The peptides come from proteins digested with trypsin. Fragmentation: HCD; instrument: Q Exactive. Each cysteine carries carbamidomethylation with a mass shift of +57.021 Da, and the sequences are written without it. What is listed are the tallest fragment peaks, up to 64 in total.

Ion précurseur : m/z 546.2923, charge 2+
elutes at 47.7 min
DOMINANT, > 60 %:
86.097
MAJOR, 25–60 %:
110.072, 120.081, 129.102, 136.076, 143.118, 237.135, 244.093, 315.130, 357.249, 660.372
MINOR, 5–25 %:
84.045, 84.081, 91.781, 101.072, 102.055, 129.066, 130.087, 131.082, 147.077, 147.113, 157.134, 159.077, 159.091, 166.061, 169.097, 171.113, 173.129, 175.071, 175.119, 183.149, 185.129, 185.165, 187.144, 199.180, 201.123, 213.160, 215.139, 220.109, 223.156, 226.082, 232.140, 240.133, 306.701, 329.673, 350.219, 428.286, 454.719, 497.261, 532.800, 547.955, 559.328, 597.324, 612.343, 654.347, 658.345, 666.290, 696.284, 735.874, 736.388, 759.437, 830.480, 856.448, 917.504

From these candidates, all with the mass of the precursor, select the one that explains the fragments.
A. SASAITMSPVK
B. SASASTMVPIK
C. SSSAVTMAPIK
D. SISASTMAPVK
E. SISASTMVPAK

Choose C, SSSAVTMAPIK.

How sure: 0.99
Fragment matches:
84.081: imm K-NH3
86.097: imm L/I
129.102: y1-H2O
130.087: y1-NH3
147.077: a2
147.113: y1
175.071: b2
244.093: b3-H2O
315.130: b4-H2O
357.249: y3
428.286: y4
559.328: y5
660.372: y6
759.437: y7
830.480: y8
917.504: y9